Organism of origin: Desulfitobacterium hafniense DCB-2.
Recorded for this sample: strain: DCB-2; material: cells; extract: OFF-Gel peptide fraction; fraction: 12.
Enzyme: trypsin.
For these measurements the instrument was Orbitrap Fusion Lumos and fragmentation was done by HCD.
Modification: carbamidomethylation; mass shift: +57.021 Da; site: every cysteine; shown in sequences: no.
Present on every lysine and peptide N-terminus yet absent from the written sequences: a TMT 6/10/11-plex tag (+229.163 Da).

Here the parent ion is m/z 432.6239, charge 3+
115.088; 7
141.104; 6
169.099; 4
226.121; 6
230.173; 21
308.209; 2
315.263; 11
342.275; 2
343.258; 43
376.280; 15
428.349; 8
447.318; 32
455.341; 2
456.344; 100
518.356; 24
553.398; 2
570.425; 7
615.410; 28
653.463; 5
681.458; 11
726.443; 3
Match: LLPQPAAK (confidence 99%)
Theoretical neutral mass: 1294.8379 Da
Intensity explained: 95%
Source protein: FAD linked oxidase domain protein (Dhaf_4383, B8FVI6)
Precursor neutral mass: 1294.850 Da
Stretches of unproven order: none
Fragment matches: {"141.104": "internal PA-CO", "169.099": "internal PA", "226.121": "internal PQ", "230.173": "intact tag", "308.209": "y4^2+", "315.263": "a1", "343.258": "b1", "376.280": "y1", "428.349": "a2", "447.318": "y2", "456.344": "b2", "518.356": "y3", "553.398": "b3", "615.410": "y4", "653.463": "a4", "681.458": "b4", "726.443": "y5-NH3"}